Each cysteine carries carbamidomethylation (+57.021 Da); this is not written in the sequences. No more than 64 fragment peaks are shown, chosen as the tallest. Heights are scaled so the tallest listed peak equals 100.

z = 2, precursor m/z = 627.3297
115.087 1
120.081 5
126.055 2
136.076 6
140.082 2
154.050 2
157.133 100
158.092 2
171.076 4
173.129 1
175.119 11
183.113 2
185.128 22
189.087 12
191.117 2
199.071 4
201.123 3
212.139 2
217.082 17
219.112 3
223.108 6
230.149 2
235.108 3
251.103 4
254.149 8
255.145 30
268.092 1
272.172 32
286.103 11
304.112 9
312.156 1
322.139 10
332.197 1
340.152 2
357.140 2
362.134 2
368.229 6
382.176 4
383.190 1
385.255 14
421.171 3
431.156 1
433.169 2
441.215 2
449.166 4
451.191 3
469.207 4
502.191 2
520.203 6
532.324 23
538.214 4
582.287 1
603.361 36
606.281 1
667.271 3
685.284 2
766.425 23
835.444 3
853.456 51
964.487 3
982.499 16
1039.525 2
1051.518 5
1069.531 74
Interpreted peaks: y1 +R 175.119, y2 +P 272.172, y3 +L 385.255, y4 +F 532.324, y5 +A 603.361, y6 +Y 766.425, y7 +S 853.456, y9 +SE 1069.531, b2 +AI 185.128, y1-NH3 158.092, y2-NH3 255.145, y3-NH3 368.229, y7-H2O 835.444, y9-H2O 1051.518, b3-H2O 254.149, b4-H2O 383.190, a2 157.133, internal IS-CO 173.129, internal IS-H2O 183.113, internal SE-CO 189.087, internal AF-CO 191.117, internal SE-H2O 199.071, internal IS 201.123, internal SE 217.082, internal AF 219.112, internal SY-CO 223.108, internal YA 235.108, internal SY 251.103, internal SES-H2O 286.103, internal SES 304.112, internal SYA 322.139, internal AFL 332.197, internal YAF 382.176, internal SYAF 469.207, imm(F) 120.081, imm(Y) 136.076
Candidate: AISESYAFLPR
Chance of being right: 0.99
Molecular formula: C58H88N14O17; Mass error: -0.3 ppm; Bond coverage: 8 of 10; Precursor neutral mass: 1252.645 Da; Order not fixed by the main ion series: A1-I2, S3-E4

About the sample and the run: Recorded for this sample: run type: standard. Fragmentation technique: HCD. Source: synthetic peptides.